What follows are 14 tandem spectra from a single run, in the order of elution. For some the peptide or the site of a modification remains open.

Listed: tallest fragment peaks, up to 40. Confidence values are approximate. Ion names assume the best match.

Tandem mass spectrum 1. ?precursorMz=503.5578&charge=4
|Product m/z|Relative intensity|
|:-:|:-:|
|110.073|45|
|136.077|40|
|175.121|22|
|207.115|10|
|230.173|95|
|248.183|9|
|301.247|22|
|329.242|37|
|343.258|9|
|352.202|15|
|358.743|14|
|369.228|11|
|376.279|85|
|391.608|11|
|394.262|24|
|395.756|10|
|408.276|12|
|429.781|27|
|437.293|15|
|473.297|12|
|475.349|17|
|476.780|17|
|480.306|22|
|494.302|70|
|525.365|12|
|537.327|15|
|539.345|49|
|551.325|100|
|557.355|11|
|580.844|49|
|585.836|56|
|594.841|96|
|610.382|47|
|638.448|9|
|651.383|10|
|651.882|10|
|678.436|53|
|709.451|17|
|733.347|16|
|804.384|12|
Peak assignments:
376.279 y1+ +K[+229.1629]
539.345 y2+ +Y
610.382 y3+ +A
709.451 y4+ +V
358.743 b2++ +[+229.1629]-K[+229.1629]E
394.262 b3++ +A
429.781 b4++ +A
494.302 b5++ +E
551.325 b6++ +N
594.841 b7++ +S
651.383 b8++ +L
585.836 b7-H2O++
136.077 imm Y
230.173 tag ion
651.882 b8++ 13C
Sequence: [+229.1629]-K[+229.1629]EAAENSLVAYK[+229.1629] at M+1
Assignment confidence: 99%

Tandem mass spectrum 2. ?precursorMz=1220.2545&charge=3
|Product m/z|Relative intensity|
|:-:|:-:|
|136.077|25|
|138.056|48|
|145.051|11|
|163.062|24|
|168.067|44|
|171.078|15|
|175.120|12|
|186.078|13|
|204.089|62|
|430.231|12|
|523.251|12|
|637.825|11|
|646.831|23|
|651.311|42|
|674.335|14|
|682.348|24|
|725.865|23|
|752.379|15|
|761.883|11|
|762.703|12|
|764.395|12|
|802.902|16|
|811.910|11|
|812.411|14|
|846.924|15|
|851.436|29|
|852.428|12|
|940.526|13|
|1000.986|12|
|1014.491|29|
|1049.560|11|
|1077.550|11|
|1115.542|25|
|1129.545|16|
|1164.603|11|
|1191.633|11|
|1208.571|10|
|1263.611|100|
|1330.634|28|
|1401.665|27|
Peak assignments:
175.120 y1+ +R
523.251 y5+
651.311 y7+ +GA
764.395 y8+ +L
851.436 y9+ +S
1014.491 y10+ +Y
1115.542 y11+ +T
1330.634 y13+ +SQ
1401.665 y14+ +A
430.231 b5++
1164.603 b8+ +AFS
646.831 b9++ +Q
682.348 b10++ +A
725.865 b11++ +S
811.910 b13++ +AT
1000.986 b16++ +SYQ
1129.545 b18++ +QQ[+0.9840]
1208.571 b20++ +AS
637.825 b9-H2O++
752.379 b12-H2O++
802.902 b13-H2O++
136.077 imm Y
812.411 b13++ 13C
Sequence: [+229.1629]-RQESEAFSQASATSYQQQ[+0.9840]ASQTYSLGASSSSR
Assignment confidence: 50%
Could also be: [+229.1629]-RQESEAFSQASATSYQQ[+0.9840]QASQTYSLGASSSSR (30%)

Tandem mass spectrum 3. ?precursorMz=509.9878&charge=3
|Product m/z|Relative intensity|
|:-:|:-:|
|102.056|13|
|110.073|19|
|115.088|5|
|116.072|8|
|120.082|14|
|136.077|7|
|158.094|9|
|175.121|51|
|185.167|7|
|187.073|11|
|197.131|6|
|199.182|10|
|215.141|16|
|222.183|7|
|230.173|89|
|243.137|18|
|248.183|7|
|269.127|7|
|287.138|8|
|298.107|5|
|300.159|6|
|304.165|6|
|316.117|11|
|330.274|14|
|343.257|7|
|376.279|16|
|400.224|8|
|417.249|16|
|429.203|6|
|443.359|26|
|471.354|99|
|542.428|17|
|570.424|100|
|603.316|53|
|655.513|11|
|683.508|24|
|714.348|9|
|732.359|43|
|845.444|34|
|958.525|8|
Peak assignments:
175.121 y1+ +R
304.165 y2+ +E
417.249 y3+ +L
603.316 y5+ +GE
732.359 y6+ +E
845.444 y7+ +L
958.525 y8+ +I
471.354 b2+ +K[+229.1629]L
570.424 b3+ +V
683.508 b4+ +I
158.094 y1-NH3+
287.138 y2-NH3+
400.224 y3-NH3+
714.348 y6-H2O+
330.274 a1+
443.359 a2+
542.428 a3+
655.513 a4+
187.073 internal-EG
215.141 internal-LE-CO
243.137 internal-LE
298.107 internal-EGE-H2O
300.159 internal-LEG
316.117 internal-EGE
429.203 internal-LEGE
102.056 imm E
230.173 tag ion
Sequence: K[+229.1629]LVILEGELER
Assignment confidence: 80%
Could also be: [+229.1629]-KLVILEGELER (20%)

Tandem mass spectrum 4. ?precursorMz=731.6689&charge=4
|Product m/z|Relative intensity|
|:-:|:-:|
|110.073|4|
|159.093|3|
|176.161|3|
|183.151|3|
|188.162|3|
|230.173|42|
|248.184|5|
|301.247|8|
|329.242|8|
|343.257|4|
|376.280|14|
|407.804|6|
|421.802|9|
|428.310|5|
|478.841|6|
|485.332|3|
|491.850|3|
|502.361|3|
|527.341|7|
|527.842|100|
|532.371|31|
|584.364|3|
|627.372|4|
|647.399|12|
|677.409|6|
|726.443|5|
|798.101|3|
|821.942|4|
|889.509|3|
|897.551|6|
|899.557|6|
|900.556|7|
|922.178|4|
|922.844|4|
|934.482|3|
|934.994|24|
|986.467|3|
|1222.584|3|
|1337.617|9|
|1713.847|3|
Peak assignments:
376.280 y1+ +K[+229.1629]
532.371 y3+ +GV
647.399 y4+ +N[+0.9840]
584.364 y6++ +YK[+229.1629]
677.409 y7++ +W
821.942 y9++ +C[+57.0215]E
934.994 y11++ +PE
329.242 b1+ +[+229.1629]-V
428.310 b2+ +V
485.332 b3+ +G
421.802 b4++ +K[+229.1629]
527.842 b6++ +PD
301.247 a1+
627.372 internal-GK[+229.1629]PD
159.093 imm W
230.173 tag ion
Sequence: [+229.1629]-VVGK[+229.1629]PDPEC[+57.0215]EWYK[+229.1629]N[+0.9840]GVK[+229.1629] at M+1
Assignment confidence: 85%

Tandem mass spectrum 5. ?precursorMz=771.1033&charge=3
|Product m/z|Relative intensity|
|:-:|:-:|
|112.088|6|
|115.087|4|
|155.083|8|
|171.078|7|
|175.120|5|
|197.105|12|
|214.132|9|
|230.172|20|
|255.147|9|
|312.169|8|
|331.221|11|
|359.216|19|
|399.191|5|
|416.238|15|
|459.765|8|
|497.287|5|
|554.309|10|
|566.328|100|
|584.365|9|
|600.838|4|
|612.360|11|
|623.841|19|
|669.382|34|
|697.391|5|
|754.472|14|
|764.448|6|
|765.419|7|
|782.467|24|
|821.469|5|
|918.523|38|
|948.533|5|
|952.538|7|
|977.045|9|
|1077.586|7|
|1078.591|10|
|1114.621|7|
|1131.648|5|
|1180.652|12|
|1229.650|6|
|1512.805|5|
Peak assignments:
175.120 y1+ +R
497.287 y5+
554.309 y6+ +G
764.448 y8+ +PI
821.469 y9+ +G
918.523 y10+ +P
459.765 y10++
1131.648 y12+ +GR
566.328 y12++
623.841 y13++ +D
765.419 y16++ +P[+15.9949]GI
948.533 y20++
977.045 y21++ +G
359.216 b1+ +[+229.1629]-E
416.238 b2+ +G
612.360 b4+ +PV
669.382 b5+ +G
782.467 b6+ +L
952.538 b8+ +P[+15.9949]G
1180.652 b10+ +ID
697.391 b12++ +GR
255.147 y2-NH3+
312.169 y3-NH3+
1114.621 y12-NH3+
1229.650 y13-NH3+
1512.805 y16-NH3+
331.221 a1+
584.365 a4+
754.472 a6+
155.083 internal-GP
171.078 internal-P[+15.9949]G
214.132 internal-GR
399.191 internal-P[+15.9949]GID
112.088 imm R-NH3
230.172 tag ion
Sequence: [+229.1629]-EGPVGLP[+15.9949]GIDGRPGPIGPAGPR
Assignment confidence: 75%

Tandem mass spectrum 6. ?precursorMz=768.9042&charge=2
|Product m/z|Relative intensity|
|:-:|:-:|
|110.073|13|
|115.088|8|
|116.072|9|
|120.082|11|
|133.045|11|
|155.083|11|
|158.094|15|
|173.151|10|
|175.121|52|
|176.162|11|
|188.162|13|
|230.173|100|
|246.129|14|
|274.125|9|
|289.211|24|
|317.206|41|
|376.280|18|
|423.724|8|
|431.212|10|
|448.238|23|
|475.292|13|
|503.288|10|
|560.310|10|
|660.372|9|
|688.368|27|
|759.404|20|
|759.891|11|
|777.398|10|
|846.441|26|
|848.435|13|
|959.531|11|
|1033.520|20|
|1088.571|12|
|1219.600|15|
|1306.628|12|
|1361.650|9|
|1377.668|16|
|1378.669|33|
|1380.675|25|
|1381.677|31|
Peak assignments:
175.121 y1+ +R
448.238 y3+ +C[+57.0215]L
777.398 y6+ +SLE
848.435 y7+ +A
1033.520 y9+ +GQ
1219.600 y10+ +W
317.206 b1+ +[+229.1629]-S
503.288 b2+ +W
560.310 b3+ +G
688.368 b4+ +Q
759.404 b5+ +A
846.441 b6+ +S
959.531 b7+ +L
1088.571 b8+ +E
158.094 y1-NH3+
431.212 y3-NH3+
289.211 a1+
475.292 a2+
660.372 a4+
759.891 precursor-NH3++
246.129 internal-C[+57.0215]L-CO
274.125 internal-C[+57.0215]L
133.045 imm C(cam)
230.173 tag ion
Sequence: [+229.1629]-SWGQASLEC[+57.0215]LR at M+1
Assignment confidence: 99%

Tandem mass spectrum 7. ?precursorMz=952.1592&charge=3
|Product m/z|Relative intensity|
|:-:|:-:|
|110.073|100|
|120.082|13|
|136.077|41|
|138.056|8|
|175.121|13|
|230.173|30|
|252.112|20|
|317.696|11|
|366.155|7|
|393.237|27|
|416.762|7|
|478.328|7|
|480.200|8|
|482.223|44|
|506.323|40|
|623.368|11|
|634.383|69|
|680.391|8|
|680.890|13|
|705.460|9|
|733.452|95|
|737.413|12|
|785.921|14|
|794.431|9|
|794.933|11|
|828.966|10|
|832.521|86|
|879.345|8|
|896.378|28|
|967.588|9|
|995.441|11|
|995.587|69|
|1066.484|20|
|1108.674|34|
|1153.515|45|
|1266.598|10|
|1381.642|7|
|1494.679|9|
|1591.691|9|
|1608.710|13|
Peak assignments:
175.121 y1+ +R
482.223 y3+ +FC[+57.0215]
896.378 y7+
995.441 y8+ +V
1066.484 y9+ +A
1153.515 y10+ +S
1266.598 y11+ +I
1494.679 y13+ +NN
393.237 b1+ +[+229.1629]-Y
506.323 b2+ +I
634.383 b3+ +Q
733.452 b4+ +V
832.521 b5+ +V
995.587 b6+ +Y
1108.674 b7+ +L
623.368 b8++ +H
680.391 b9++ +N
737.413 b10++ +N
794.431 b11++ +N
879.345 y7-NH3+
785.921 b11-NH3++
478.328 a2+
705.460 a4+
967.588 a6+
252.112 internal-HN
366.155 internal-HNN
480.200 internal-HNNN
110.073 imm H
120.082 imm F
136.077 imm Y
230.173 tag ion
680.890 b9++ 13C
794.933 b11++ 13C
Sequence: [+229.1629]-YIQVVYLHNNNISAVGQNDFC[+57.0215]R at M+1
Assignment confidence: 99%

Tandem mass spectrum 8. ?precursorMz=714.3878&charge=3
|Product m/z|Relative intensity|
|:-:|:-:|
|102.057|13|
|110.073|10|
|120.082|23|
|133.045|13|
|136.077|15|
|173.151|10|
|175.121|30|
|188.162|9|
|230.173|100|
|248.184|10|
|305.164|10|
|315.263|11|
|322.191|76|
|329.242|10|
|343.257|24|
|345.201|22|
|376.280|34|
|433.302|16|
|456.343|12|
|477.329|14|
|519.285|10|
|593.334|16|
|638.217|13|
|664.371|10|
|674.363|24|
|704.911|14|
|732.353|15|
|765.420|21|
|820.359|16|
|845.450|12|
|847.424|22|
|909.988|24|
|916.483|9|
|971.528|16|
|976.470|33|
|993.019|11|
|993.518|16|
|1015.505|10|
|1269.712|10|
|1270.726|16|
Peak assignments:
175.121 y1+ +R
322.191 y2+ +F
329.242 b1+ +[+229.1629]-V
845.450 b5+
916.483 b6+ +A
909.988 b12++
305.164 y2-NH3+
102.057 imm E
120.082 imm F
133.045 imm C(cam)
230.173 tag ion
Sequence: [+229.1629]-VC[+57.0215]NELAMLGK[+229.1629]EDFR at M+1
Assignment confidence: 90%

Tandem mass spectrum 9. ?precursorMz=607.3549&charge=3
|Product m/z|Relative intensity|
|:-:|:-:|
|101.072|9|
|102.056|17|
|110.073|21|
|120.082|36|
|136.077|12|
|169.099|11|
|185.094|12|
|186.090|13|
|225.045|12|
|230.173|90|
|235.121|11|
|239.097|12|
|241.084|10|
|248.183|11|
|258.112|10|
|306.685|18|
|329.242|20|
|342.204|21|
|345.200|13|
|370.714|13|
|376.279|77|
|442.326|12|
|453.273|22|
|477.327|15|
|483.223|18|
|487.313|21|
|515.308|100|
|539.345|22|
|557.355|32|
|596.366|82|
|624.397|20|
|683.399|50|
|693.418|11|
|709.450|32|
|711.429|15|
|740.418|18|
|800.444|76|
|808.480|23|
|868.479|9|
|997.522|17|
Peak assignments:
376.279 y1+ +K[+229.1629]
539.345 y2+ +Y
596.366 y3+ +G
709.450 y4+ +L
345.200 b1+ +[+229.1629]-D
515.308 b3+ +GL
683.399 b5+ +PA
740.418 b6+ +G
868.479 b7+ +Q
997.522 b8+ +E
487.313 a3+
169.099 internal-PA
186.090 internal-GQ
258.112 internal-QE
483.223 internal-PAGQE
101.072 imm Q
102.056 imm E
136.077 imm Y
230.173 tag ion
Sequence: [+229.1629]-DGLPAGQELLGYK[+229.1629] at M+1
Assignment confidence: 99%

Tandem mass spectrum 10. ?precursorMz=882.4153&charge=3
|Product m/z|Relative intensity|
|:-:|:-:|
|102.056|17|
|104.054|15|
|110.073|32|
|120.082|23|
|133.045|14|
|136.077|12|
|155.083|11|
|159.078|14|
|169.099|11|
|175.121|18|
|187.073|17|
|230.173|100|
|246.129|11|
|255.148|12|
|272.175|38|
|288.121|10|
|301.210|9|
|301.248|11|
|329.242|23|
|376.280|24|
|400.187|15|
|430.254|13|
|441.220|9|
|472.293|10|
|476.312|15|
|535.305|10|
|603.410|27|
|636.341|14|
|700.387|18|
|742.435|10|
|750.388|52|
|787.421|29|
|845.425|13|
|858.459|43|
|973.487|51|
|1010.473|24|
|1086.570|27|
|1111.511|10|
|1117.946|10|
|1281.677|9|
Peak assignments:
175.121 y1+ +R
272.175 y2+ +P
472.293 y4+ +TV
700.387 y6+ +PM
787.421 y7+ +S
858.459 y8+ +A
973.487 y9+ +N[+0.9840]
1086.570 y10+ +I
329.242 b1+ +[+229.1629]-V
476.312 b2+ +F
636.341 b3+ +C[+57.0215]
750.388 b4+ +N
1010.473 b6+ +ME
255.148 y2-NH3+
301.248 a1+
159.078 internal-TG
187.073 internal-GE
288.121 internal-ETG
102.056 imm E
104.054 imm M
120.082 imm F
133.045 imm C(cam)
230.173 tag ion
Sequence: [+229.1629]-VFC[+57.0215]NMETGETC[+57.0215]IN[+0.9840]ASPMTVPR at M+1
Assignment confidence: 90%

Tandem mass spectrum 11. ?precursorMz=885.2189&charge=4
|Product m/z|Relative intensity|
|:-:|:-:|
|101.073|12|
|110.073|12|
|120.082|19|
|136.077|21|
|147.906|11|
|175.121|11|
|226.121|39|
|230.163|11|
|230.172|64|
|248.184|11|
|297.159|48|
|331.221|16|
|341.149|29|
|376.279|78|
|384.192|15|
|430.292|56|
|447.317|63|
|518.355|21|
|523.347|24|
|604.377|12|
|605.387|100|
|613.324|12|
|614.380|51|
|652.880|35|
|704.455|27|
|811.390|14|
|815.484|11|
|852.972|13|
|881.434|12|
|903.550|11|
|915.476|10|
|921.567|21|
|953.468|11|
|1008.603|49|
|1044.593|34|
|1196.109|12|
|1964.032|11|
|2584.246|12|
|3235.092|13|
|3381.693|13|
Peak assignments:
376.279 y1+ +K[+229.1629]
447.317 y2+ +A
518.355 y3+ +A
605.387 y4+ +S
704.455 y5+ +V
1044.593 y8+ +PDQ
331.221 b1+ +[+229.1629]-T
430.292 b2+ +V
614.380 b4+ +PS
921.567 b7+ +PPI
1008.603 b8+ +S
815.484 y6-NH3+
903.550 b7-H2O+
226.121 internal-PQ
297.159 internal-PQA
341.149 internal-PDQ
384.192 internal-SPQA
101.073 imm Q
230.172 tag ion
Sequence: [+229.1629]-TVPSPPISPQALVEGENDEQSSPDQVSAAK[+229.1629] at M+2
Assignment confidence: 85%

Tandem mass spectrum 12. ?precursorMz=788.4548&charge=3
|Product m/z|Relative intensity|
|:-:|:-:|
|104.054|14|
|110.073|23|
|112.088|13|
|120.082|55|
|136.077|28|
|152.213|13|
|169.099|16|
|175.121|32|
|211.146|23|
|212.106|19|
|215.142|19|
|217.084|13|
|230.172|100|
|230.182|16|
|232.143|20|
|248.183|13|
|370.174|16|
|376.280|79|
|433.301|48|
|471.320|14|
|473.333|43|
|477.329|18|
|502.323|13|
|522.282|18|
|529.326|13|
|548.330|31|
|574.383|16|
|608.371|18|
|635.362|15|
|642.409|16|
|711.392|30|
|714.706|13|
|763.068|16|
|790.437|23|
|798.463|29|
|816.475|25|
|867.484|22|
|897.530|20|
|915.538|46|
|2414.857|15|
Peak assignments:
376.280 y1+ +K[+229.1629]
433.301 y2+ +G
548.330 y3+ +N[+0.9840]
711.392 y4+ +Y
867.484 y6+ +GV
529.326 b3+ +[+229.1629]-ELG
642.409 b4+ +L
816.475 b6+ +SS
915.538 b7+ +V
798.463 b6-H2O+
897.530 b7-H2O+
370.174 internal-PASGG
136.077 imm Y
230.172 tag ion
Sequence: [+229.1629]-ELGLSSVPASGGLVGVYN[+0.9840]GK[+229.1629]
Assignment confidence: 90%

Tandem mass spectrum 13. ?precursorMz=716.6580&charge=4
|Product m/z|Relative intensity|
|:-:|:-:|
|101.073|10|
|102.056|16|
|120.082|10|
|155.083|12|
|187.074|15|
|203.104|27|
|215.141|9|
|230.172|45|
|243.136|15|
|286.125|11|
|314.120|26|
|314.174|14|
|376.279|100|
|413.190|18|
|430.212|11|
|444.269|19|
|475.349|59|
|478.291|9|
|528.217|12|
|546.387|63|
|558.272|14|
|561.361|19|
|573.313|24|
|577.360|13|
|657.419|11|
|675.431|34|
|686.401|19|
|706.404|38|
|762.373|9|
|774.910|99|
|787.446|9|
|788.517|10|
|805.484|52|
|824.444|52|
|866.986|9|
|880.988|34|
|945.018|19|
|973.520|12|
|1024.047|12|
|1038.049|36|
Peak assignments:
376.279 y1+ +K[+229.1629]
475.349 y2+ +V
546.387 y3+ +A
675.431 y4+ +E
788.517 y5+ +L
444.269 b2+ +[+229.1629]-VD
573.313 b3+ +E
686.401 b4+ +L
787.446 b5+ +T
774.910 b9++
824.444 b10++ +V
880.988 b11++ +L
945.018 b12++ +Q
973.520 b13++ +G
1038.049 b14++ +E
657.419 y4-H2O+
706.404 y11-H2O++
187.074 internal-GE
215.141 internal-LT
243.136 internal-EL
314.174 internal-LEA
762.373 internal-C[+57.0215]EK[+229.1629]D
101.073 imm Q
102.056 imm E
230.172 tag ion
Sequence: [+229.1629]-VDELTC[+57.0215]EK[+229.1629]DVLQGELEAVK[+229.1629] at M+1
Assignment confidence: 99%

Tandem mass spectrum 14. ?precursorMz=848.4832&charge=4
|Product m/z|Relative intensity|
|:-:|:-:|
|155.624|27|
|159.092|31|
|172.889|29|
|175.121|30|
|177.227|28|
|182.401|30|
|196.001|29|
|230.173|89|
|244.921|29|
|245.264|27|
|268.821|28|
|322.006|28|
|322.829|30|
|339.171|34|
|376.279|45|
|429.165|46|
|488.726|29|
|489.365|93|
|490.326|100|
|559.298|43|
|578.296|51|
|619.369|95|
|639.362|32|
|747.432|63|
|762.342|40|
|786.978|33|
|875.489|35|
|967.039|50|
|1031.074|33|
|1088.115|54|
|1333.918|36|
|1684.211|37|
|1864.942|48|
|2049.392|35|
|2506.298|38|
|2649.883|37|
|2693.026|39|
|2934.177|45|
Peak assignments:
175.121 y1+ +R
578.296 y5+
967.039 y14++
1031.074 y15++ +Q
490.326 b2+ +[+229.1629]-FL
619.369 b3+ +E
747.432 b4+ +Q
875.489 b5+ +Q
159.092 imm W
230.173 tag ion
Sequence: [+229.1629]-FLEQQNQVLQTK[+229.1629]WELLQQVNTSTR at M+1
Assignment confidence: 90%

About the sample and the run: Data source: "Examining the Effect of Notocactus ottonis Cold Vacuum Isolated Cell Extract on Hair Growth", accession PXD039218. Skin proteins extracted, FASP trypsin digestion, TMT 10-plex labelling, basic pH reversed-phase stage-tip fractionation into 12 fractions, LC-MS/MS on Q Exactive. Sample details: organism: Mus musculus; material: skin; treatment: vehicle (propylene glycol, ethanol, water); time: 1 week; fraction: 4. Protease for the digest: trypsin. Instrument used: Q Exactive. Fragmentation used: HCD.